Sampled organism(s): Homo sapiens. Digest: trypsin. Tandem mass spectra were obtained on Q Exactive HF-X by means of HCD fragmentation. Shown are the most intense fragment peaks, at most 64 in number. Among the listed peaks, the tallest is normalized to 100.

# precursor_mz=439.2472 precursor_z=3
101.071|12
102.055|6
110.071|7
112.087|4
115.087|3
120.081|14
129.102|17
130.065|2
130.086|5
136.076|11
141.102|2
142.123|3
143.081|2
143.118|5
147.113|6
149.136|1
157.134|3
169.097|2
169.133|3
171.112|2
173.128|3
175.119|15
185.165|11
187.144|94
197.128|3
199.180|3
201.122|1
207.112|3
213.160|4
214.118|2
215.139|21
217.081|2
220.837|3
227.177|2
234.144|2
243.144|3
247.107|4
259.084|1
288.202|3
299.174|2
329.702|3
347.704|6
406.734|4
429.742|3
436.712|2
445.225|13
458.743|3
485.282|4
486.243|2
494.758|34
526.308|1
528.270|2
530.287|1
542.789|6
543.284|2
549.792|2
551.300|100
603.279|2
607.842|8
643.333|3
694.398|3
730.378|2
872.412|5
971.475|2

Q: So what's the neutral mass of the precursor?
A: M = (m/z − 1.00728) × 3 = 1314.720 Da.

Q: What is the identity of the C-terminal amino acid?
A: That is arginine (R).

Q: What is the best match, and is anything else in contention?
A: TLLVNNNRICR
Confidence in the match: confident, 99%

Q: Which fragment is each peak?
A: 112.087: Imm-R-NH3, 175.119: y1, 185.165: int LV-CO, 187.144: a2, 197.128: b2-H2O, 199.180: int LL-CO, 213.160: int LV, 214.118: int VN, 215.139: b2, 227.177: int LL, 436.712: y7-NH3++, 445.225: y7++, 486.243: y8-NH3++, 494.758: y8++, 530.287: y4-NH3, 542.789: y9-NH3++, 551.300: y9++, 607.842: y10++, 872.412: y7-NH3, 971.475: y8-NH3

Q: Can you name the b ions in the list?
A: b2.

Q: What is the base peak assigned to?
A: The peak at m/z 551.300 is y9++: the last 9 residues (LVNNNRICR), charge 2+.

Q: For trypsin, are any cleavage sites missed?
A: n = 1; after R8.